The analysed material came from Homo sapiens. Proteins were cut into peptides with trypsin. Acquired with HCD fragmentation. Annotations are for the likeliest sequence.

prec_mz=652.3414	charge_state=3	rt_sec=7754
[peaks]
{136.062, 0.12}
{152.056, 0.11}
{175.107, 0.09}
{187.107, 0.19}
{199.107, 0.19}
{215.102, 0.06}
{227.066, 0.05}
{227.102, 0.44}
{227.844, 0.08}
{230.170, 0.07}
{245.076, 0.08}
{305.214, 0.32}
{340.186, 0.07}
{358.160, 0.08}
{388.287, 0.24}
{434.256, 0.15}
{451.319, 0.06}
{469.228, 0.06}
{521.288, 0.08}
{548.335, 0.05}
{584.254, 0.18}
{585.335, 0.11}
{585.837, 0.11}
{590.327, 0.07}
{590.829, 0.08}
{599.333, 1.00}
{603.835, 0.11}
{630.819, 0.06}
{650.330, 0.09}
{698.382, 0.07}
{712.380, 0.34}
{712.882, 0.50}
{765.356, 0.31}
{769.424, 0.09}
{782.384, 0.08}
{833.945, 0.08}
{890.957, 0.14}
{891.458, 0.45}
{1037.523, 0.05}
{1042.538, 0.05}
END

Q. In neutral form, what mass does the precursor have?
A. Computed: 1954.002 Da. Method: (m/z − 1.00728) × 3.

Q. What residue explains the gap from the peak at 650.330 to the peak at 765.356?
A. Gap: 115.026 | Match: aspartate (D) | Residue mass: 115.027

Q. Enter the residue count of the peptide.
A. The peptide is 12 residues long.

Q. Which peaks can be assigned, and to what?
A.
- 175.11: y2 +VG
- 434.26: b1 +[TMTpro]-E
- 521.29: b2 +S
- 650.33: b3 +E
- 765.36: b4 +D
- 599.33: b5 2+ +K[TMTpro]
- 712.38: b7 2+ +PE
- 890.96: b10 2+ +IED
- 590.33: b5-H2O 2+
- 340.19: PEI internal
- 358.16: IED internal
- 469.23: PEIE internal
- 584.25: PEIED internal
- 305.21: whole tag
- 590.83: b5-H2O 2+ isotope
- 712.88: b7 2+ isotope

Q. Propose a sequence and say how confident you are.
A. [TMTpro]-ESEDK[TMTpro]PEIEDVG
Assignment confidence: 0.99

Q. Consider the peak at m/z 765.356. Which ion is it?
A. That's b4 at m/z 765.356, in other words the first 4 residues (ESED), charge 1+.

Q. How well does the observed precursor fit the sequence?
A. Error in ppm: -0.2 (calculated m/z 652.3415).